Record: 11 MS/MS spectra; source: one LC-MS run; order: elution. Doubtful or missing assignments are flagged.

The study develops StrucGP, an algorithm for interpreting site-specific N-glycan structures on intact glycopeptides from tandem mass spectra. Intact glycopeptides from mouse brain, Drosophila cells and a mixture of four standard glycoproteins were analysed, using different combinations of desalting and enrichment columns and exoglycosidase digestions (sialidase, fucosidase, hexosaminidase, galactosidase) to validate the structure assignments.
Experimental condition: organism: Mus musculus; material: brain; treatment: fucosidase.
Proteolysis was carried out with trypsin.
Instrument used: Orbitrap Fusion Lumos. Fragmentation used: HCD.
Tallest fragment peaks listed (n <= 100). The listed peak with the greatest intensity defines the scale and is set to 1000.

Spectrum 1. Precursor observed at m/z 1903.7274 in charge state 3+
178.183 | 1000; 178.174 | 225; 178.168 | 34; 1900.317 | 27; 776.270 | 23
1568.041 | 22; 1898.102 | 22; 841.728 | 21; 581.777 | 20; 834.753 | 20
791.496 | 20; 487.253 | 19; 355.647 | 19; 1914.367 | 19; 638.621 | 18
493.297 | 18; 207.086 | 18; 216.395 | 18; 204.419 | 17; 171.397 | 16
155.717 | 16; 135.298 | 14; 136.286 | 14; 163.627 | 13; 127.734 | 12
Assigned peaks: no ion series assigned
Top hit: no reliable match
Observed mass: 5708.160 Da

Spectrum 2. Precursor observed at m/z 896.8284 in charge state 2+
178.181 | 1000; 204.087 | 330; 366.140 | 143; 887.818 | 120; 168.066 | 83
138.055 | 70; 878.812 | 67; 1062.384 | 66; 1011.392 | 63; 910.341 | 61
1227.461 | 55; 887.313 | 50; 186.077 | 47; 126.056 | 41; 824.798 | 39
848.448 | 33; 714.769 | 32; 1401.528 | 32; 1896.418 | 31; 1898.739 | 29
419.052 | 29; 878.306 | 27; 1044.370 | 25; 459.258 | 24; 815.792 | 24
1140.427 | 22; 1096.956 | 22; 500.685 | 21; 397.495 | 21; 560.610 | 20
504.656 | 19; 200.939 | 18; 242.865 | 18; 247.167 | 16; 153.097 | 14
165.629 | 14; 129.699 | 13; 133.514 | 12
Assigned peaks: y15-H2O²⁺ (815.79); y15²⁺ (824.80); p-H2O²⁺ (887.82); y8 (910.34); y9 (1011.39); y10 (1140.43); y11 (1227.46); y13 (1401.53)
Top hit: GSSC[Carbamidomethyl]SSSETSDDDSESR
ID confidence: highly likely
Modified residues: carbamidomethylation on C4
Calculated monoisotopic mass: 1791.6337 Da
Intensity explained: 15%
Bond coverage: 6 of 16
Observed mass: 1791.642 Da
Stretches of unproven order: G1-S2, S3-C4, S10-R17

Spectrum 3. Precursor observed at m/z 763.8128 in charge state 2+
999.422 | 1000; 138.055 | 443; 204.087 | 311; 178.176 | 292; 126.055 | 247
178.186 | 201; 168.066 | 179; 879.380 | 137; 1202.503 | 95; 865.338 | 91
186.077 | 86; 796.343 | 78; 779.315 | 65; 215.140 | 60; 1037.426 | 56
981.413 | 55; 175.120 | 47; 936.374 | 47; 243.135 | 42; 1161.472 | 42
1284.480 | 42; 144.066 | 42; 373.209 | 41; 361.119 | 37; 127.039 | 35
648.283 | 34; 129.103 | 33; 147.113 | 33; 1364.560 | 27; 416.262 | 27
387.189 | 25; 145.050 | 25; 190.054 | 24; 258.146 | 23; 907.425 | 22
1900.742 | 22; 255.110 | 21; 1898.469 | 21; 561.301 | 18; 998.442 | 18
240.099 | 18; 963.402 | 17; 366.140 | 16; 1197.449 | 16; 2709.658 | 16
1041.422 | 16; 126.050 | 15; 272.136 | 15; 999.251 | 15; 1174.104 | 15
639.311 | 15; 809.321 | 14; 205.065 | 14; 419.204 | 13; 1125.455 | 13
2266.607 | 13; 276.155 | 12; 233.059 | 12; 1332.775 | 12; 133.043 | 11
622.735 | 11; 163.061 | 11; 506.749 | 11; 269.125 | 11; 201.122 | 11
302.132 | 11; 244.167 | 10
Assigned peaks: y1-H2O (129.10); immonium C(cam) (133.04); y1 (147.11); a2 (215.14); b2 (243.14); y2-H2O (258.15); y2 (276.16); y3-H2O (387.19); y6 (648.28); y8 (865.34); y9 (936.37); y10 (1037.43); y11 (1197.45); y12 (1284.48)
Top hit: LESC[Carbamidomethyl]TAGC[Carbamidomethyl]GGEEEK
ID confidence: highly likely
Modified residues: carbamidomethylation on C4 and carbamidomethylation on C8
Calculated monoisotopic mass: 1525.6025 Da
Intensity explained: 12%
Bond coverage: 8 of 13
Taxon: Mus musculus
Observed mass: 1525.611 Da
Stretches of unproven order: L1-E2, G7-C8, G9-E12

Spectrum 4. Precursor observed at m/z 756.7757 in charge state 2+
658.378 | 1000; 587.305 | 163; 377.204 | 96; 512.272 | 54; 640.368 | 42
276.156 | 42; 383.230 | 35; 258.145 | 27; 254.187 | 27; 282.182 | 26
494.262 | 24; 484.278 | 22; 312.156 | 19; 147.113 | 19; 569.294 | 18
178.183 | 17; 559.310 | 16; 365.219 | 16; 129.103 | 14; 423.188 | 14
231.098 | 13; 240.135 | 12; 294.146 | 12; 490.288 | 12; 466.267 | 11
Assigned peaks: a2 (231.10)
Top hit: EEEDDHMEYC[Carbamidomethyl]R
ID confidence: about even
Observed mass: 1511.537 Da

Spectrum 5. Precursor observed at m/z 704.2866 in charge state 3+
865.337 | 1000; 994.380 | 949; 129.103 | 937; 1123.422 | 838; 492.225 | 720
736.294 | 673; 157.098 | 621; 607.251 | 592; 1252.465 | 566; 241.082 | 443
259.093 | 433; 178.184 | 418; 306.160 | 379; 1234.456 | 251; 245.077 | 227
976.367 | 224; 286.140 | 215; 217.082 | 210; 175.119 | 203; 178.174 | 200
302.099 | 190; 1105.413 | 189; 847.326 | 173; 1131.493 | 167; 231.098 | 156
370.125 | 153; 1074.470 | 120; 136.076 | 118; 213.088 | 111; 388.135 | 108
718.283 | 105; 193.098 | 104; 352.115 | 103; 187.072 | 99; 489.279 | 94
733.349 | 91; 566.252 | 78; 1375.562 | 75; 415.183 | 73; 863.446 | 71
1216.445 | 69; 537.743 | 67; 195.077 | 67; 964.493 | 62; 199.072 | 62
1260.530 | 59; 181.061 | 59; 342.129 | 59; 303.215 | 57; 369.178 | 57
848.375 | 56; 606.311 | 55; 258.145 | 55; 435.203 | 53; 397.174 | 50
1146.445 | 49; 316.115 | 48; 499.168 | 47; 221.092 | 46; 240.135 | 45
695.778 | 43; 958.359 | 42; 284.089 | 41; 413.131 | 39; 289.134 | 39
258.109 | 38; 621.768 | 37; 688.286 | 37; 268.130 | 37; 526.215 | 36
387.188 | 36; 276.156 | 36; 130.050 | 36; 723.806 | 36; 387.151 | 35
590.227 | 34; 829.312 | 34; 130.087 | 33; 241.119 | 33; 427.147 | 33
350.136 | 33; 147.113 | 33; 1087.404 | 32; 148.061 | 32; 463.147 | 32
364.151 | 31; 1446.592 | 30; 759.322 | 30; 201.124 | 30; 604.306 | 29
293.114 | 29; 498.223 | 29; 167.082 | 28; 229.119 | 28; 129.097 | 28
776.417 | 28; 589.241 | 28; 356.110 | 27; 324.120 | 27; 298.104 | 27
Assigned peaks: immonium Y (136.08); y1 (175.12); a2 (217.08); b2 (245.08); b3-H2O (284.09); b3 (302.10); y2 (303.22); y4 (489.28); y9²⁺ (537.74); y10²⁺ (566.25); y5 (604.31); y11-H2O²⁺ (621.77); y12²⁺ (688.29); y13²⁺ (723.81); y6 (733.35); y14²⁺ (759.32); y7 (848.38); y9 (1074.47); y10 (1131.49); y11 (1260.53); y12 (1375.56); y13 (1446.59)
Top hit: DEGYEAADEGPEDEDGEKR
ID confidence: highly likely
Modified residues: none
Calculated monoisotopic mass: 2109.8247 Da
Intensity explained: 14%
Bond coverage: 14 of 18
Taxon: Mus musculus
Observed mass: 2109.838 Da
Stretches of unproven order: D1-E2, Y4-E5, P11-E12, G16-E17

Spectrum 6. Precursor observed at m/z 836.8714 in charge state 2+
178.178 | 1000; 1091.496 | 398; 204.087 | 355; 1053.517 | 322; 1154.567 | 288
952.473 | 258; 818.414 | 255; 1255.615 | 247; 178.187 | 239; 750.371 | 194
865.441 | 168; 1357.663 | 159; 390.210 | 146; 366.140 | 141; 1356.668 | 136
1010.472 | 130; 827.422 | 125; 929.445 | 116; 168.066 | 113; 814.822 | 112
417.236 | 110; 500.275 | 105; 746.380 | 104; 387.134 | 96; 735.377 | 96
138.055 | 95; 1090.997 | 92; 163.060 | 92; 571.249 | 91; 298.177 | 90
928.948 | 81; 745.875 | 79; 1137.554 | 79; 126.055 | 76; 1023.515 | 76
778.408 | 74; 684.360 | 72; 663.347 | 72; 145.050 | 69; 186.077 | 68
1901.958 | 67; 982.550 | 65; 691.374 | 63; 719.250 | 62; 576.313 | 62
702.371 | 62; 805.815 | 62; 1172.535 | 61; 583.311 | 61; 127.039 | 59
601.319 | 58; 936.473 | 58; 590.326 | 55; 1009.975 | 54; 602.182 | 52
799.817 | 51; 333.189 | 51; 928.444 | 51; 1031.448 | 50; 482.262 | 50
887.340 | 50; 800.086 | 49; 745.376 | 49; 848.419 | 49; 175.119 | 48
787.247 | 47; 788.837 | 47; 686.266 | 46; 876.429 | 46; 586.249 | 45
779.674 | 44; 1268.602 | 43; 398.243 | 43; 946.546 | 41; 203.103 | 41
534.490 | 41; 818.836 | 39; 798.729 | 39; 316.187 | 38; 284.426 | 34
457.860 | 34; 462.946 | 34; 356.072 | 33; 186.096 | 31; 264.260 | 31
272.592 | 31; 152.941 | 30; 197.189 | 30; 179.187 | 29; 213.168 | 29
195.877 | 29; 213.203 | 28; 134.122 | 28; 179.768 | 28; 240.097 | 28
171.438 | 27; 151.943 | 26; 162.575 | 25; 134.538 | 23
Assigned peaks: y1 (175.12); b2-H2O (240.10); b3-H2O (387.13); y6 (576.31); y7 (663.35); b6-H2O (719.25); y8 (750.37); y10 (936.47); y11 (1023.52); y12 (1137.55); y13 (1268.60)
Top hit: EQM[Oxidation]MNSSVSSGSGSLR
ID confidence: highly likely
Modified residues: oxidation on M3
Calculated monoisotopic mass: 1671.7192 Da
Intensity explained: 9%
Bond coverage: 8 of 15
Taxon: Mus musculus
Observed mass: 1671.728 Da
Stretches of unproven order: E1-M3, S7-V8, G11-L15
Likely also present: TTITTTTSSSTTVGSAR [z=2] - b2 (203.10); b3 (316.19); y3 (333.19); y4 (390.21); b4 (417.24); y6 (590.33); y7 (691.37); y8 (778.41); y9 (865.44); y10 (952.47); y11 (1053.52); y12 (1154.57); y13 (1255.62); y14 (1356.67)

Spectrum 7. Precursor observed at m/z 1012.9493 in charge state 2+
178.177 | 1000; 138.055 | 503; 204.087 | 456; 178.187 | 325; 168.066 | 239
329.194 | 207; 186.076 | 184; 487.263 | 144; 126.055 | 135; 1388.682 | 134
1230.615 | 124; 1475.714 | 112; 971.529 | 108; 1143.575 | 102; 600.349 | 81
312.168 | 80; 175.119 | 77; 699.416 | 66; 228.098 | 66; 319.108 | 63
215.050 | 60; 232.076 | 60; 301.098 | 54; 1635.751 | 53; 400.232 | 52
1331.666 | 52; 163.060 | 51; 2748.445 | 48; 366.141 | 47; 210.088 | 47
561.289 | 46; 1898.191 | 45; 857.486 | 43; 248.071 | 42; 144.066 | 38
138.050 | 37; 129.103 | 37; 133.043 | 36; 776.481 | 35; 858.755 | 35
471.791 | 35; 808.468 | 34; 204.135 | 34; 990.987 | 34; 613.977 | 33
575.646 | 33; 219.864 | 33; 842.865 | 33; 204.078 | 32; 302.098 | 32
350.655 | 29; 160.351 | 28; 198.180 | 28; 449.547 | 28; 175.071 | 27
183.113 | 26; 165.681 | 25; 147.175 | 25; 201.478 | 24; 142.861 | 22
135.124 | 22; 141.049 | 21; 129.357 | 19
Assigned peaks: immonium C(cam) (133.04); y1 (175.12); a2 (204.08); b2 (232.08); b3-H2O (301.10); y3-NH3 (312.17); b3 (319.11); y3 (329.19); y4 (400.23); y5 (487.26); y6 (600.35); y7 (699.42); y9 (857.49); y10 (971.53); y12 (1143.58); y13 (1230.62); y14 (1331.67); y15 (1388.68); y16 (1475.71); y17 (1635.75)
Top hit: AC[Carbamidomethyl]SAC[Carbamidomethyl]SGTSGDNSAVISAPGR
ID confidence: almost certain
Modified residues: carbamidomethylation on C2 and carbamidomethylation on C5
Calculated monoisotopic mass: 2023.8688 Da
Intensity explained: 29%
Bond coverage: 16 of 20
Taxon: Mus musculus
Observed mass: 2023.884 Da
Stretches of unproven order: A1-C2, G10-D11, S13-A14, P19-G20

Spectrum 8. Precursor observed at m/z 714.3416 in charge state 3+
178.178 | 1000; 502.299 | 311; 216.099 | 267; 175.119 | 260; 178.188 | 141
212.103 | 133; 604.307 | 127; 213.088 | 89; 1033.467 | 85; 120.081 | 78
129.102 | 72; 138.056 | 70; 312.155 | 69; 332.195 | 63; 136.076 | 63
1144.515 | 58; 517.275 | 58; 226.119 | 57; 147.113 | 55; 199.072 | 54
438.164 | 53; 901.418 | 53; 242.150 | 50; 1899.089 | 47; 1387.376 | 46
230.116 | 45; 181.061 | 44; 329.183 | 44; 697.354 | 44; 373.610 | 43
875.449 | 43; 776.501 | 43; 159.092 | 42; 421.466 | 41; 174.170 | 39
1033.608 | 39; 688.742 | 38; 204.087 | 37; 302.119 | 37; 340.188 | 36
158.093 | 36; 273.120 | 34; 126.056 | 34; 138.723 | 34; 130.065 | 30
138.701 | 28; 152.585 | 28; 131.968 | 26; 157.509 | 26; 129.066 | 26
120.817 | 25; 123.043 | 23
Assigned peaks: y1-H2O (129.10); y1 (147.11); immonium W (159.09); b2-NH3 (199.07); b2 (216.10); SGQ internal (273.12); b3-NH3 (312.16); b3 (329.18); y3 (332.20); y5 (517.28); y6 (604.31); y8-NH3 (901.42); y9 (1033.47); y10-NH3 (1144.52)
Top hit: SQIQTPNPNQDQWSGQNAK
ID confidence: highly likely
Modified residues: none
Calculated monoisotopic mass: 2139.9934 Da
Intensity explained: 25%
Bond coverage: 7 of 18
Taxon: Homo sapiens
Observed mass: 2140.003 Da
Stretches of unproven order: S1-Q2, Q4-Q10, D11-W13, G15-Q16, N17-A18

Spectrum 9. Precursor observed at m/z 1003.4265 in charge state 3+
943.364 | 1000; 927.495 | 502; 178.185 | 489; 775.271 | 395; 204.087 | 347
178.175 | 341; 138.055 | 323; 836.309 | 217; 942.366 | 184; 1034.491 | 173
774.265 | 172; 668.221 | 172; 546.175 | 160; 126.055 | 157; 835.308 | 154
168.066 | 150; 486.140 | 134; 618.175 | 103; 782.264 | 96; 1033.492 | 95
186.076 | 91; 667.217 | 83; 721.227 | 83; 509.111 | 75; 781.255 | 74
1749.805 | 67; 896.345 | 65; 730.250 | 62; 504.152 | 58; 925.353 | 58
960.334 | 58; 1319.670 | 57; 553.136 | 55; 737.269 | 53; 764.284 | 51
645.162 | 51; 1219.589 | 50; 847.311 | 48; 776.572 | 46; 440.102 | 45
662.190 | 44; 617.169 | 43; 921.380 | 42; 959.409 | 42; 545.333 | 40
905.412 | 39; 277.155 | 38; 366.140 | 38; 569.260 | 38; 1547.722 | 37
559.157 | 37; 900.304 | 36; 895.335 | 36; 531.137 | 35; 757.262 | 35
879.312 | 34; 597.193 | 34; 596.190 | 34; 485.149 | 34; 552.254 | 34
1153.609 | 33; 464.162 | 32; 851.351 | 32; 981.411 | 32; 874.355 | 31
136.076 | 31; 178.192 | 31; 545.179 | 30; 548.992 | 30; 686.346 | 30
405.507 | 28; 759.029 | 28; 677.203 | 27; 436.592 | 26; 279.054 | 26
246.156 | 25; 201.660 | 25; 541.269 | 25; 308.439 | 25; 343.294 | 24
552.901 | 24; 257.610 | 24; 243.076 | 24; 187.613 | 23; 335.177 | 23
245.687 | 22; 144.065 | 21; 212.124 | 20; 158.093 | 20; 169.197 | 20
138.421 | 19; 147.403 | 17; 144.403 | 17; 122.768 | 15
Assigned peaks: no ion series assigned
Top hit: unassigned
Observed mass: 3007.258 Da

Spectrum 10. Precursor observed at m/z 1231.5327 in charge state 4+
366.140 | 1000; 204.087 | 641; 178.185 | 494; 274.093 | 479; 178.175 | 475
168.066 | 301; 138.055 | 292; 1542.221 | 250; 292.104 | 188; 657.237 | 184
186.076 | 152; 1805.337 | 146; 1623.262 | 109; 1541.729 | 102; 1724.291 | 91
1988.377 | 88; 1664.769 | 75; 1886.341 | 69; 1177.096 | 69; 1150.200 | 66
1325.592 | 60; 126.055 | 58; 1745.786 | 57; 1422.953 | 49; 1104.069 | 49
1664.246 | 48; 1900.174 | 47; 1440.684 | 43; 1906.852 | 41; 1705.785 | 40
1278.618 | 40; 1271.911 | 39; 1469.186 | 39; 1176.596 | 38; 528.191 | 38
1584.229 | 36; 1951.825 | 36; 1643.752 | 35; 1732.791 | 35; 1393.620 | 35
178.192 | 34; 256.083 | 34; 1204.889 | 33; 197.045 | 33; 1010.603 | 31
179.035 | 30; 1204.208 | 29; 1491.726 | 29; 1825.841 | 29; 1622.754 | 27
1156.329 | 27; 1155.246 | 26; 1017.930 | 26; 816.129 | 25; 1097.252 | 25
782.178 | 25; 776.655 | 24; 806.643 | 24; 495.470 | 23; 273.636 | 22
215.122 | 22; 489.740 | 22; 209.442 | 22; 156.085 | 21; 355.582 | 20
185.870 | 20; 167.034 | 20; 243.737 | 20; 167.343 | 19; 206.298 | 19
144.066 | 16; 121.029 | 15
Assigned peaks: no ion series assigned
Top hit: unidentified
Observed mass: 4922.102 Da

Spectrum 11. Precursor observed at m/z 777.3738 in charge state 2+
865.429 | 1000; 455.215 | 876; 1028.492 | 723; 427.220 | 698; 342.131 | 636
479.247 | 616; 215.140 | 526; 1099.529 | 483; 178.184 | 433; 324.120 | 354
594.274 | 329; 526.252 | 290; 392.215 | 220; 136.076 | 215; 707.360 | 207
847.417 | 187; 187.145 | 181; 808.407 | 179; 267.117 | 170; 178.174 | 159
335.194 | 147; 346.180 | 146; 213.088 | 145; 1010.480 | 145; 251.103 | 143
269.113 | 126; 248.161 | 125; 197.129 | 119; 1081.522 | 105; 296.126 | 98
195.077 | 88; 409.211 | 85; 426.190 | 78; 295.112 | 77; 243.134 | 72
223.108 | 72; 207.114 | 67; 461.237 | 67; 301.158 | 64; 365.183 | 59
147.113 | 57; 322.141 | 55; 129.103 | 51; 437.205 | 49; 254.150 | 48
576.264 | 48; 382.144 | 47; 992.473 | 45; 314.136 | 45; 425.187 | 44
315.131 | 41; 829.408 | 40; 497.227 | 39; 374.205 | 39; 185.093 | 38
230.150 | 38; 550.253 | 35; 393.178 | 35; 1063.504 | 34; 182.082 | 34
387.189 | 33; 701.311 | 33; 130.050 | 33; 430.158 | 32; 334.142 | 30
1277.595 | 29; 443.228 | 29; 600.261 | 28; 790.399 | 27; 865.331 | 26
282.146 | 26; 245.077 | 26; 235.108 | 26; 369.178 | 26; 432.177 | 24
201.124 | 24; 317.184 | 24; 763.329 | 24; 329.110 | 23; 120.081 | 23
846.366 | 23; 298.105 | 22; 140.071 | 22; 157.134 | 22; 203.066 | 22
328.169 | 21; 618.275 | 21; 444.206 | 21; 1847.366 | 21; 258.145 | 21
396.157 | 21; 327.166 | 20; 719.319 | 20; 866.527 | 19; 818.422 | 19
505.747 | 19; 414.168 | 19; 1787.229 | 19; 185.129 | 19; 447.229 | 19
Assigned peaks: y1-H2O (129.10); immonium Y (136.08); y1 (147.11); IA-CO internal (157.13); a2 (185.09); IA internal (185.13); TL-CO internal (187.15); b2-H2O (195.08); TL-H2O internal (197.13); DS internal (203.07); AY-CO internal (207.11); b2 (213.09); TL internal (215.14); y2-H2O (230.15); AY internal (235.11); EI internal (243.13); y2 (248.16); a3 (314.14); y3-H2O (317.18); YGT internal (322.14); b3-H2O (324.12); y3 (335.19); b3 (342.13); y4-H2O (374.21); GTLD internal (387.19); y4 (392.22); AYGT internal (393.18); a4 (427.22); b4-H2O (437.21); b4 (455.22); y5-H2O (461.24); y5 (479.25); y10-H2O²⁺ (505.75); b5 (526.25); y6-H2O (576.26); y6 (594.27); y7 (707.36); y8-H2O (790.40); y8 (808.41); y9-H2O (847.42); y9 (865.43); y10-H2O (1010.48); y10 (1028.49); y11-H2O (1081.52); y11 (1099.53)
Top hit: [Gln->pyro-Glu]-QTEIAYGTLDSGSTK
ID confidence: almost certain
Modified residues: cyclisation to pyroglutamate on the N-terminus
Calculated monoisotopic mass: 1552.7257 Da
Intensity explained: 77%
Bond coverage: 13 of 14
Observed mass: 1552.733 Da
Stretches of unproven order: Q1-T2